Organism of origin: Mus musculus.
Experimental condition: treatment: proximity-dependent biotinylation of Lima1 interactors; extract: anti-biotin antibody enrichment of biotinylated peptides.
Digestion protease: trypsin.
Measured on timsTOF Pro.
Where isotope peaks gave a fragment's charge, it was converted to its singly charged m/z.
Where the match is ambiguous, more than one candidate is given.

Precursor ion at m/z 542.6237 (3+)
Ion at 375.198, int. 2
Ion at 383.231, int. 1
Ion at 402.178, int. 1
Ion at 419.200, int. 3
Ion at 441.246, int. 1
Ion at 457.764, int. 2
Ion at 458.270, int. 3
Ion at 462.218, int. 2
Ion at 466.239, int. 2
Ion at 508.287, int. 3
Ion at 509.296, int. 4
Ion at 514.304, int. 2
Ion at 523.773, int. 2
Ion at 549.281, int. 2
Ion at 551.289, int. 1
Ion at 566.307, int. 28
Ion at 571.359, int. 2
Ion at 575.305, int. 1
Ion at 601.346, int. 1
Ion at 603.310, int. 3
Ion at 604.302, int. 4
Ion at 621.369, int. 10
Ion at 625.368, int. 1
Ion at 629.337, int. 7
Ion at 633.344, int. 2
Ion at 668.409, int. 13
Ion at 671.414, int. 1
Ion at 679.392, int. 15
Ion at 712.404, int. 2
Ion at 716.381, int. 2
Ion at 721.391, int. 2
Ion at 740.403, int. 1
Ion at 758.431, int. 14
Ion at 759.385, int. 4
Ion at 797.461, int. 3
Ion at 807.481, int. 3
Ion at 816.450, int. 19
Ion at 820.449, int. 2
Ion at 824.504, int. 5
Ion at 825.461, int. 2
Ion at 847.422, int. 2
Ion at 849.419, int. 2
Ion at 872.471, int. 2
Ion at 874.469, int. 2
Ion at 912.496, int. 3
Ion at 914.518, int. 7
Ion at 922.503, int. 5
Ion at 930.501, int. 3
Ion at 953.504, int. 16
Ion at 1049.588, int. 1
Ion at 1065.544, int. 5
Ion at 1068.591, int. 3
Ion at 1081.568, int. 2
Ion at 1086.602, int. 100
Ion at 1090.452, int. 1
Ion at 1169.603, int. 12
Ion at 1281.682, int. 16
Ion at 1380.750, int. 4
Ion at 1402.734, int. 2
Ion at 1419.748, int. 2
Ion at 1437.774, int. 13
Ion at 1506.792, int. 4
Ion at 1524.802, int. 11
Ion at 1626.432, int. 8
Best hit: TSGVLSQHHLPFFR
Posterior probability: 0.99
Modified residues: none; Formula: C75H112N22O19; Explained intensity: 33%; Backbone bonds with an ion: 9 of 13; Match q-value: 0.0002; Residues the ladder does not order: L5-S6, P11-R14
Annotation: 566.307 (y4), 679.392 (y5), 816.450 (y6), 953.504 (y7), 1081.568 (y8), 1281.682 (y10), 1380.750 (y11), 1437.774 (y12), 1524.802 (y13), 549.281 (y4-NH3), 1506.792 (y13-H2O), 466.239 (internal LSQH)